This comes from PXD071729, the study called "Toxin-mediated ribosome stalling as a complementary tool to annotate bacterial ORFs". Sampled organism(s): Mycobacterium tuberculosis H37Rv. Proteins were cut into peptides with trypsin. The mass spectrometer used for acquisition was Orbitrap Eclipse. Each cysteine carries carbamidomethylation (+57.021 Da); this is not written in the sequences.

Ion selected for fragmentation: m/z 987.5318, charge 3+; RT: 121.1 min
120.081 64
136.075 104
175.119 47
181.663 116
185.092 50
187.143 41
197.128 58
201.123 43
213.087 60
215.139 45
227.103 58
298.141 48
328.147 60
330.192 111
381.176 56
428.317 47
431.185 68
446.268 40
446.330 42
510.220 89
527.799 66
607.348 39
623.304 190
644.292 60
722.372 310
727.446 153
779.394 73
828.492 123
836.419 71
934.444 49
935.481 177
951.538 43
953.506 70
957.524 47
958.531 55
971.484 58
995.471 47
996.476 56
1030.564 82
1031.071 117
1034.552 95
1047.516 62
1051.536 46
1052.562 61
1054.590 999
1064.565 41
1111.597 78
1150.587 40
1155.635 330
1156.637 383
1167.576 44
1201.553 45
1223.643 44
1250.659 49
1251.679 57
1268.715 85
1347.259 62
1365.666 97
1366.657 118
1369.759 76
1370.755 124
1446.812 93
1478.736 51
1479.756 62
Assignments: y1 175.119 | y4 446.268 | y7 727.446 | y8 828.492 | y9 957.524 | y10 1054.590 | y10²⁺ 527.799 | y11 1155.635 | y12 1268.715 | y13 1369.759 | b2 213.087 | b4 381.176 | b5 510.220 | b6 623.304 | b7 722.372 | b8 779.394 | b9 836.419 | b10 935.481 | b11 1034.552 | b14 1365.666 | b15 1478.736 | y12-NH3 1251.679 | y22-NH3²⁺ 1111.597 | a2 185.092 | LT-CO internal 187.143 | LT-H2O internal 197.128 | VT internal 201.123 | LT internal 215.139 | PE internal 227.103 | PAE internal 298.141 | TPE internal 328.147 | PPAELV internal 607.348 | y9 M+1 958.531 | y11 M+1 1156.637 | b14 M+1 1366.657 | y13 M+1 1370.755
First choice: DPPAELVGGVVDTDLLTLTPETPLAAVTR (99%)
Elemental formula: C131H218N32O45
Precursor mass error: -0.6 ppm
Cleavages seen: 20 of 28
Source protein: Conserved protein (Rv1232c, O86315)
Residues: 350-378
Organism: Mycobacterium tuberculosis
Residues whose order the peaks leave open: D1-P2, P3-A4, D12-D14, P23-A25, A26-T28